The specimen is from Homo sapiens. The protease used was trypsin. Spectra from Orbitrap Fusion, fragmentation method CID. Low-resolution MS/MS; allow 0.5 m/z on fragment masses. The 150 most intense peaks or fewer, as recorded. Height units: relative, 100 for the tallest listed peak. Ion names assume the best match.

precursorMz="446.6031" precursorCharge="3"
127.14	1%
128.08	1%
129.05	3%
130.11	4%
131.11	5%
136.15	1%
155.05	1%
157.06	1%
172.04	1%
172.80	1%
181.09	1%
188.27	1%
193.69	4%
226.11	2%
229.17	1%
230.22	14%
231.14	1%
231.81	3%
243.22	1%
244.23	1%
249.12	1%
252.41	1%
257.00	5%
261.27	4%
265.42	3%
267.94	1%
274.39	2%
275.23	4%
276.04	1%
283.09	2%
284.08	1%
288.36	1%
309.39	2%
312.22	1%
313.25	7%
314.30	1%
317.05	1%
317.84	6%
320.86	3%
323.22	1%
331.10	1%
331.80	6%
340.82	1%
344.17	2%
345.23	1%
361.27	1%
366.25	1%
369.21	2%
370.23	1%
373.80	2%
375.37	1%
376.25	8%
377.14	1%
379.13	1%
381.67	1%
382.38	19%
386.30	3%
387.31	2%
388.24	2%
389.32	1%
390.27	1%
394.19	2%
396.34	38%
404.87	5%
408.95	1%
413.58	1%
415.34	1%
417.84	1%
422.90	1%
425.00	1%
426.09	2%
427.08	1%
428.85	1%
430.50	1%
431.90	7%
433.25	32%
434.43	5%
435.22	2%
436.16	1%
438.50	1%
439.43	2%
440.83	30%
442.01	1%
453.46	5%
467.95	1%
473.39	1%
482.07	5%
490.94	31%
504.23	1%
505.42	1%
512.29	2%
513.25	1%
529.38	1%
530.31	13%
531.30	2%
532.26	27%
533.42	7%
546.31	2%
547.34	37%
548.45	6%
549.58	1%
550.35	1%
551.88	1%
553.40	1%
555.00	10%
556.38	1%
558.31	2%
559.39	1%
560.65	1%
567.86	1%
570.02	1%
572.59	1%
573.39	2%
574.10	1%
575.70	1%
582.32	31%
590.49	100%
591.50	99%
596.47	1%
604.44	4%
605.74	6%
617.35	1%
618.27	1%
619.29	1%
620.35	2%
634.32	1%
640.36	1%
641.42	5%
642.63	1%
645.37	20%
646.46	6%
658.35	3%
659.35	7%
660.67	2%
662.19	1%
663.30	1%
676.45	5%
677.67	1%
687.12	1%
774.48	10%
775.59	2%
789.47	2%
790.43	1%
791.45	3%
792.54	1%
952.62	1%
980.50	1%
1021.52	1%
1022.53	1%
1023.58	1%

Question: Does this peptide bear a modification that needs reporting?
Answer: Yes, the peptide carries a TMT 6/10/11-plex tag on the N-terminus and a TMT 6/10/11-plex tag on K7.

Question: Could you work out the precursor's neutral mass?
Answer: Subtract 1.00728 from the m/z and multiply the result by 3: 1336.787 Da.

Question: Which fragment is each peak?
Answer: y1 +K(+229.16) (376.25); y2 +G (433.25); y3 +N (547.34); y4 +E (676.45); y5 +L (789.47); b1 +(+229.16)-R (386.30); b1^2 (193.69); b2^2 +Y (275.23); b3^2 +L (331.80); b4 +E (791.45); b4^2 (396.34); b5^2 +N (453.46); y3-NH3 (530.31); y4-H2O (658.35); b2-NH3 (532.26); b3-NH3 (645.37); b4-NH3 (774.48); precursor-H2O^3 (440.83); y1 M+1 (377.14); y2 M+1 (434.43); b2-NH3 M+1 (533.42); y3 M+1 (548.45); b3-NH3 M+1 (646.46); b4-NH3 M+1 (775.59); y5 M+1 (790.43); b4 M+1 (792.54)

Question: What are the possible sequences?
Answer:
#1 (+229.16)-RYLENGK(+229.16) (99%)